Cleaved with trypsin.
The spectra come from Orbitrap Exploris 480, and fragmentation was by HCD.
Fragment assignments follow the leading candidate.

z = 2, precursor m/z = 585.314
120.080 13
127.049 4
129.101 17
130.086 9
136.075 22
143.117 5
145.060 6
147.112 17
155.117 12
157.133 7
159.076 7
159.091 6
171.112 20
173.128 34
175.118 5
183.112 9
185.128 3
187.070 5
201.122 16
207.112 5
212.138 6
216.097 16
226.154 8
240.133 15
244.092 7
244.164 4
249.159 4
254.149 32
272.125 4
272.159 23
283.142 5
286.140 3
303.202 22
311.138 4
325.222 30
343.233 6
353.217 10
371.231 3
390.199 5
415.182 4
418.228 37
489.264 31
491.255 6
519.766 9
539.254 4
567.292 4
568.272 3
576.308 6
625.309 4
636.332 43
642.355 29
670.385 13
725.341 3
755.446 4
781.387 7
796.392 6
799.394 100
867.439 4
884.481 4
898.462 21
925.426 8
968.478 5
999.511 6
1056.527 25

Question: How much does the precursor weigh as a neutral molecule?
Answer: 1168.613 Da; that is (m/z − 1.00728) times 2.

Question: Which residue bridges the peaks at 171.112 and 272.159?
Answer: Subtraction gives 101.047, which matches the residue mass of threonine (T) (101.048).

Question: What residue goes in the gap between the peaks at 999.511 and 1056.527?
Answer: The residue matching the gap of 57.016 is glycine (G), residue mass 57.021.

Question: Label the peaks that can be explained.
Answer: y1 at 147.112 | y3 at 303.202 | y4 at 418.228 | y5 at 489.264 | y6 at 636.332 | y7 at 799.394 | y8 at 898.462 | y9 at 999.511 | y10 at 1056.527 | b2 at 171.112 | b3 at 272.159 | b4 at 371.231 | y1-H2O at 129.101 | y1-NH3 at 130.086 | y9-H2O++ at 491.255 | y10-H2O++ at 519.766 | b3-H2O at 254.149 | b4-H2O at 353.217 | a2 at 143.117 | a3 at 244.164 | a4 at 343.233 | precursor-H2O++ at 576.308 | internal GT at 159.076 | internal TV-CO at 173.128 | internal TV-H2O at 183.112 | internal AN[Deamidated] at 187.070 | internal TV at 201.122 | internal AN[Deamidated]G at 244.092 | internal YF-CO at 283.142 | internal YF at 311.138 | imm F at 120.080 | imm Y at 136.075

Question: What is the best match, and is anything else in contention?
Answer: LGTVYFAN[Deamidated]GVK
P(correct): 0.99

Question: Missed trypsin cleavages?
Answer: Count: 0.